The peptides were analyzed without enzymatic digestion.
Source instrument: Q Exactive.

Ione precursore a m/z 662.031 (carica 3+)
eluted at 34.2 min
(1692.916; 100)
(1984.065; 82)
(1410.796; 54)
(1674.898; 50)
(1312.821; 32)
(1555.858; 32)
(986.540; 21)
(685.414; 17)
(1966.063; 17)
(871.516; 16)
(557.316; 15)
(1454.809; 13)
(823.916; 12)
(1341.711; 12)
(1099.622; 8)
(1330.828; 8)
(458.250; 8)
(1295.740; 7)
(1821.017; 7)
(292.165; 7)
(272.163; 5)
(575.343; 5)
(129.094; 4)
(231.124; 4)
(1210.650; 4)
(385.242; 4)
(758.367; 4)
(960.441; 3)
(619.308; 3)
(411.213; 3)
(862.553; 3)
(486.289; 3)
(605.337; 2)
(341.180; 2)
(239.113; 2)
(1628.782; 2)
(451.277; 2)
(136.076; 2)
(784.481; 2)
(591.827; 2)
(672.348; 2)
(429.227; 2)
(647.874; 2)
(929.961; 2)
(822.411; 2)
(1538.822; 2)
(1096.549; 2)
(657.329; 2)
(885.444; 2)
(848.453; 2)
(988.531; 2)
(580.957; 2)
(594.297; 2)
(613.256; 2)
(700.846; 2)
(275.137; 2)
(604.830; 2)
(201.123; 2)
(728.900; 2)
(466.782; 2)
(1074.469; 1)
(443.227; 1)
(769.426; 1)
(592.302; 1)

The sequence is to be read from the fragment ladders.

Precursor neutral mass is 1983.071 Da (m/z 662.031, charge state 3+).

y-ion series, C-terminus onward, starting at 19.018 (water plus a proton):
y? 458.250: +439.232 = an unread stretch
y? 557.316: +99.066 = V
y? 685.414: +128.098 = K
y? 784.481: +99.067 = V
y? 871.516: +87.035 = S
y? 986.540: +115.024 = D
y? 1099.622: +113.082 = L/I
y? 1454.809: +355.187 = an unread stretch
y? 1555.858: +101.049 = T
y? 1692.916: +137.058 = H
y? 1821.017: +128.101 = K
Going from the last y ion to the whole peptide (MH+): 163.06 = Y

b series (read from the N-terminus; start 1.007, a proton):
b2 292.165: +291.158 = possibly K + Y (order not shown)
b3 429.227: +137.062 = H

So far the sequence reads YKHT<355.187>LDSVKV<439.232>, with masses in place of the unread parts. Leu and Ile weigh the same, so both are written L.

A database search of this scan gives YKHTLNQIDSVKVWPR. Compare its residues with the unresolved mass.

LNQ weighs 355.186, for the gap of 355.187.
WPR weighs 439.233, for the gap of 439.232.
Calculated mass 1983.069 Da; observed 1983.071 Da.

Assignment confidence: near certain
Annotated peaks:
458.25	y(3)
557.32	y(4)
685.41	y(5)
784.48	y(6)
871.52	y(7)
986.54	y(8)
1099.62	y(9)
1454.81	y(12)
1555.86	y(13)
1692.92	y(14)
1821.02	y(15)
292.17	b(2)
429.23	b(3)
443.23	b(7)++
1210.65	y(10)-NH3
605.34	y(10)-H2O++
1538.82	y(13)-NH3
769.43	y(13)-H2O++
1674.90	y(14)-H2O
275.14	b(2)-NH3
411.21	b(3)-H2O
1096.55	b(9)-NH3
1984.07	precursor
239.11	HT internal
136.08	imm. Y